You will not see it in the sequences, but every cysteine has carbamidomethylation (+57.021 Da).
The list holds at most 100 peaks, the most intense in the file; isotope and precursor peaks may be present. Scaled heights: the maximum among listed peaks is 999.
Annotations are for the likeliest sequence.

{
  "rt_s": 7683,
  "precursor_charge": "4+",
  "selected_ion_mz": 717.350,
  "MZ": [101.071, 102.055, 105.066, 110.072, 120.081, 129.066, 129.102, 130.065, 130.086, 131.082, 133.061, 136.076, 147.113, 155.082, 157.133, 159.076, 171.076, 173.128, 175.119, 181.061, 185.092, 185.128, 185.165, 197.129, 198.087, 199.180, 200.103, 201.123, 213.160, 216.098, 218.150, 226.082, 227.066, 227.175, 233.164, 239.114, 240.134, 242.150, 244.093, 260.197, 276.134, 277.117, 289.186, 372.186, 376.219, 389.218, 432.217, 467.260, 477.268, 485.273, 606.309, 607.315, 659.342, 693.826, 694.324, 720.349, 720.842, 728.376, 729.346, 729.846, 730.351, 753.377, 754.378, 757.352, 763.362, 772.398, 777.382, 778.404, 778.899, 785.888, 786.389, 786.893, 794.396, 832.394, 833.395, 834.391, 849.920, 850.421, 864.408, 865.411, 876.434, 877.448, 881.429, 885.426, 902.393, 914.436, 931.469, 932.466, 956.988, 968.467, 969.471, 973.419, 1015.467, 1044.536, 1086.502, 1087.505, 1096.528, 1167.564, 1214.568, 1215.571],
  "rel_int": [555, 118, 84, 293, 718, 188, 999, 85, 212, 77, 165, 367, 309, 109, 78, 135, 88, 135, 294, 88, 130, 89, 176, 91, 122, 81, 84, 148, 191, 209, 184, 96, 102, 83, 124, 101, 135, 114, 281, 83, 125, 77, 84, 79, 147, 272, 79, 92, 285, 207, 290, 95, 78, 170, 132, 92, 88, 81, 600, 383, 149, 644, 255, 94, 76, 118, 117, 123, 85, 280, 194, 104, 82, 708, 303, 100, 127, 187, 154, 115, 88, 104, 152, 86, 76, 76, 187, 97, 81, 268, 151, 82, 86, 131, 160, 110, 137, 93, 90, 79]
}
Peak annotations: 147.113 is y1 +K; 218.150 is y2 +A; 289.186 is y3 +A; 376.219 is y4 +S; 477.268 is y5 +T; 606.309 is y6 +E; 753.377 is y7 +F; 881.429 is y8 +Q; 968.467 is y9 +S; 1096.528 is y11 +GA; 1167.564 is y12 +A; 244.093 is b2 +DQ; 372.186 is b3 +K; 485.273 is b4 +L; 693.826 is b12^2+; 729.346 is b13^2+ +A; 785.888 is b14^2+ +L; 849.920 is b15^2+ +Q; 129.102 is y1-H2O; 130.086 is y1-NH3; 201.123 is y2-NH3; 864.408 is y8-NH3; 432.217 is y8-H2O^2+; 226.082 is b2-H2O; 227.066 is b2-NH3; 467.260 is b4-H2O; 777.382 is b14-NH3^2+; 876.434 is b16-H2O^2+; 216.098 is a2; 129.066 is int. AG; 131.082 is int. AS-CO; 157.133 is int. AL-CO; 159.076 is int. AS; 185.128 is int. AL; 200.103 is int. QA; 242.150 is int. LQ; 276.134 is int. QF; 277.117 is int. FE; 101.071 is imm Q; 102.055 is imm E; 120.081 is imm F; 607.315 is y6 iso1; 694.324 is b12^2+ iso1; 729.846 is b13^2+ iso1; 730.351 is b13^2+ iso2; 754.378 is y7 iso1; 786.389 is b14^2+ iso1; 786.893 is b14^2+ iso2; 850.421 is b15^2+ iso1; 865.411 is y8-NH3 iso1; 969.471 is y9 iso1
Top hit: DQKLSELDDRADALQAGASQFETSAAK isolated at M+1
ID confidence: fair, 65%
Next best: DQKLSELDDRADALQ(deam)AGASQFETSAAK, speculative, 25%
Precursor neutral mass: 2865.371 Da (M+1 peak)

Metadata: The sample originates from Homo sapiens. Conditions of this sample: material: primary fibroblasts; treatment: interleukin 1-beta; extract: cytoplasmic fraction; method: Q Exactive, data-dependent, label-free. Digest: trypsin. Fragmentation | HCD.